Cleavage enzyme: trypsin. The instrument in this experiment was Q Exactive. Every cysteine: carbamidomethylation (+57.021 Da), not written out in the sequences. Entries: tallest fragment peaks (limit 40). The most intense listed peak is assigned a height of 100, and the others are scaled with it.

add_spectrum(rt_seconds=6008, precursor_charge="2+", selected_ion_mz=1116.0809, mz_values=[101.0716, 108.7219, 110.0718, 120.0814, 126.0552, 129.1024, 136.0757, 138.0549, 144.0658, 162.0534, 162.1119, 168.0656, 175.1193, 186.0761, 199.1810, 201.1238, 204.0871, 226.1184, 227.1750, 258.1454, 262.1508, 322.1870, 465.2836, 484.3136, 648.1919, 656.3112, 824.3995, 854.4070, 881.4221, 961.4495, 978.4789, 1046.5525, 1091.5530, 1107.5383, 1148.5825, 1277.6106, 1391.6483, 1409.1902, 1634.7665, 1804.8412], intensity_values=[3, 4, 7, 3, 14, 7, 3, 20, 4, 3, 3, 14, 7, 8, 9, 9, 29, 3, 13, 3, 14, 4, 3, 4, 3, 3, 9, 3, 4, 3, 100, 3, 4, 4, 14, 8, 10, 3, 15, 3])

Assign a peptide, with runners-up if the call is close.
LIVTGIDQNEGLPGPAGNYFR, 99%

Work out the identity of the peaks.
m/z 101.0716: imm Q
m/z 120.0814: imm F
m/z 136.0757: imm Y
m/z 175.1193: y1
m/z 199.1810: a2
m/z 201.1238: internal-VT
m/z 226.1184: internal-GPA
m/z 227.1750: b2
m/z 258.1454: internal-VTG
m/z 322.1870: y2
m/z 484.3136: b5
m/z 656.3112: y5
m/z 824.3995: y7
m/z 881.4221: y8
m/z 961.4495: y9-NH3
m/z 978.4789: y9
m/z 1091.5530: y10
m/z 1148.5825: y11
m/z 1277.6106: y12
m/z 1391.6483: y13
m/z 1634.7665: y15
m/z 1804.8412: y17

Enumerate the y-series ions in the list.
y1, y2, y5, y7, y8, y9, y10, y11, y12, y13, y15 and y17.

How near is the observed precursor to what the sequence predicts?
theoretical_mz=1116.0764; error=+4.0 ppm.

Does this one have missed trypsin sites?
Count: 0.